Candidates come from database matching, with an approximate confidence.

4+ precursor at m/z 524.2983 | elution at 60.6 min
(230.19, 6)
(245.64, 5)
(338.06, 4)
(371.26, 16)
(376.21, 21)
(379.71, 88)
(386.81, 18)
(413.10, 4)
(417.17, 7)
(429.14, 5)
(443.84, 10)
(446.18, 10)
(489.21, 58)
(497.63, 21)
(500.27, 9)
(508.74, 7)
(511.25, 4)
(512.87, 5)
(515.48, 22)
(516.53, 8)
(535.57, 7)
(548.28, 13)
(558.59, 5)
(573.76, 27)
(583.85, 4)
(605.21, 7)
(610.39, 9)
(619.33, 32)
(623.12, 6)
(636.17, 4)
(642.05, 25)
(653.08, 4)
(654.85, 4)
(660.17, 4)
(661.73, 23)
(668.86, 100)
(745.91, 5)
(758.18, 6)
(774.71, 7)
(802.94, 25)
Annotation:
- 376.21: y1
- 245.64: y2++
- 379.71: y6++
- 497.63: y8++
- 548.28: y9++
- 661.73: y11++
- 386.81: b5++
- 443.84: b6++
- 500.27: b7++
- 619.33: b9++
- 668.86: b10++
- 745.91: b12++
- 802.94: b14++
- 610.39: b9-H2O++
What it could be: {"[TMT6plex]-IGSLD[Carbamidomethyl]NITHVPGGGNK[TMT6plex]": "70%"}
Precursor neutral mass: 2093.164 Da

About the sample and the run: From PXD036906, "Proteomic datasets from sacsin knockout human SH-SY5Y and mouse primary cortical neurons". Source species: Mus musculus. Digestion enzyme: trypsin. The peptide ions were fragmented by CID. Fragment masses are of low resolution, good to about 0.5 m/z.